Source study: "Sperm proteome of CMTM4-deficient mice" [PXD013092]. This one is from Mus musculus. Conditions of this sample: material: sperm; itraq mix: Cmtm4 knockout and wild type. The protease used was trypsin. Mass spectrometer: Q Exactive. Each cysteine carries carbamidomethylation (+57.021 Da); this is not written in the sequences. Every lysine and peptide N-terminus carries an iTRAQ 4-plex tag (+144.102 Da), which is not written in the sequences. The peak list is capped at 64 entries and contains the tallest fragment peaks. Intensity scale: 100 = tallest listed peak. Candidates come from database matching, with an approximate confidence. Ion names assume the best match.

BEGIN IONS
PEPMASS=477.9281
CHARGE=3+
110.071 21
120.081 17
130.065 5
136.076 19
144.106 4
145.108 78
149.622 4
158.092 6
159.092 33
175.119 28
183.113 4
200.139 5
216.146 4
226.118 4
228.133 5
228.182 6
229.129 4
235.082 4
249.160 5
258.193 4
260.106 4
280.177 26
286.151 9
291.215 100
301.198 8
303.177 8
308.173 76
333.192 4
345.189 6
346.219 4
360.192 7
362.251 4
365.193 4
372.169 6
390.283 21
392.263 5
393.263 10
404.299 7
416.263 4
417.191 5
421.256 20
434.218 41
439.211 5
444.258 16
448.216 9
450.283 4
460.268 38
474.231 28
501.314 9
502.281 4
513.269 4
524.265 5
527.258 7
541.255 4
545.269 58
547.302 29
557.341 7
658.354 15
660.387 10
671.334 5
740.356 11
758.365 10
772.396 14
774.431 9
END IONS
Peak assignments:
- 175.119: y1
- 303.177: y2
- 434.218: y3
- 547.302: y4
- 660.387: y5
- 774.431: y6
- 444.258: y7++
- 216.146: b1
- 345.189: b2
- 474.231: b3
- 545.269: b4
- 658.354: b5
- 772.396: b6
- 158.092: y1-NH3
- 286.151: y2-NH3
- 417.191: y3-NH3
- 527.258: b4-H2O
- 145.108: intact tag
Call: AEEALNLLMQR [99%]
Chemical formula: C58[13C]3H106N17[15N]O19S | Monoisotopic mass: 1430.7673 Da | Mass error: -3.4 ppm | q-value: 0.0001 | Protein's organism: Mus musculus | Order taken from the database: none